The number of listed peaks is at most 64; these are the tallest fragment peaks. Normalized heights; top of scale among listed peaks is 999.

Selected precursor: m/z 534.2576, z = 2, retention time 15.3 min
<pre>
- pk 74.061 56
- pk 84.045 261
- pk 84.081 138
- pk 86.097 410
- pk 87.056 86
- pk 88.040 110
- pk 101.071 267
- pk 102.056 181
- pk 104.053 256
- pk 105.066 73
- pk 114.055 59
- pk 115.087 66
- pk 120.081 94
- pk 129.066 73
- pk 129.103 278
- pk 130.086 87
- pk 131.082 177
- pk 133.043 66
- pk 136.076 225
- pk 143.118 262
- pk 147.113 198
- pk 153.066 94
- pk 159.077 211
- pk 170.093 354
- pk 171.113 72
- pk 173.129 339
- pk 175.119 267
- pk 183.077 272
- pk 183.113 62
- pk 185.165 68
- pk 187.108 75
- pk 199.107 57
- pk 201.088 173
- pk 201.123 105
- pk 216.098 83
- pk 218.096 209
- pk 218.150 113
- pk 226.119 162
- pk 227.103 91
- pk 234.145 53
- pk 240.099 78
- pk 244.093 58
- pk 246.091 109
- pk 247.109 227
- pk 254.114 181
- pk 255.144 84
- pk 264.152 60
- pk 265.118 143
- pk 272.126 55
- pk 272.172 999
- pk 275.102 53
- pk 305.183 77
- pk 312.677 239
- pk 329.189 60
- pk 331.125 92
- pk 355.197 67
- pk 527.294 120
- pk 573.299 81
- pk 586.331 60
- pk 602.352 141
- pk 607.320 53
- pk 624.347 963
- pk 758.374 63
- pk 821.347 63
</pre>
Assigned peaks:
- 175.119: y1
- 272.172: y2
- 329.189: y3
- 527.294: y5
- 264.152: y5++
- 624.347: y6
- 312.677: y6++
- 114.055: b1
- 201.088: b2
- 272.126: b3
- 255.144: y2-NH3
- 607.320: y6-NH3
- 183.077: b2-H2O
- 254.114: b3-H2O
- 216.098: int. SAG
- 244.093: int. AGD
- 331.125: int. SAGD
- 74.061: Imm-T
- 88.040: Imm-D
Likeliest peptide: [Acetyl]-ASAGDPPTGPR
Probability: 99%
Molecular formula: C44H70N14O17
Error: -3.5 ppm
Intensity explained: 38%
Bond coverage: 8 of 10
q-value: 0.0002
Neutral mass: 1066.501 Da

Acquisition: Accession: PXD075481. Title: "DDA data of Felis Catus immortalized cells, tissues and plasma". The sample is from Felis catus. Peptides were produced with trypsin as the protease. Precursors were fragmented using HCD; instrument: Q Exactive HF.